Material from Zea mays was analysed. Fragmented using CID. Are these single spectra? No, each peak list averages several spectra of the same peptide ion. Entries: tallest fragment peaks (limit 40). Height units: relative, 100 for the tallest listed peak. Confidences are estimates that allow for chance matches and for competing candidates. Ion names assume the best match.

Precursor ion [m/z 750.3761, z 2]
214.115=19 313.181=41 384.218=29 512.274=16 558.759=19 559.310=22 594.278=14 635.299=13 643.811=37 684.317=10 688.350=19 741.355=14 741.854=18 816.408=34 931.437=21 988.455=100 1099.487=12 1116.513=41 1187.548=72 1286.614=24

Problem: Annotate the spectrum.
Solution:
559.310  y5
688.350  y6 +E
816.408  y8 +GA
931.437  y9 +D
988.455  y10 +G
1116.513  y11 +Q
558.759  y11 2+
1187.548  y12 +A
594.278  y12 2+
1286.614  y13 +V
643.811  y13 2+
214.115  b2 +NV
313.181  b3 +V
384.218  b4 +A
512.274  b5 +Q
684.317  b7 +GD
1099.487  y11-NH3
635.299  y13-NH3 2+
741.854  p-NH3 2+

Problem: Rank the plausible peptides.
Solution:
1. NVVAQGDGAEGNQLK (prob. 99%)

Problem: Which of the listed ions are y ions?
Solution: y5, y6, y8, y9, y10, y11, y12 and y13.

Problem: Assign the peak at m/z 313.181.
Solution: m/z 313.181, ion b3, the first 3 residues (NVV), charge 1+.

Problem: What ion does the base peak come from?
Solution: That's y10 at m/z 988.455, in other words the last 10 residues (GDGAEGNQLK), charge 1+.

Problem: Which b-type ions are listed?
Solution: b2, b3, b4, b5 and b7.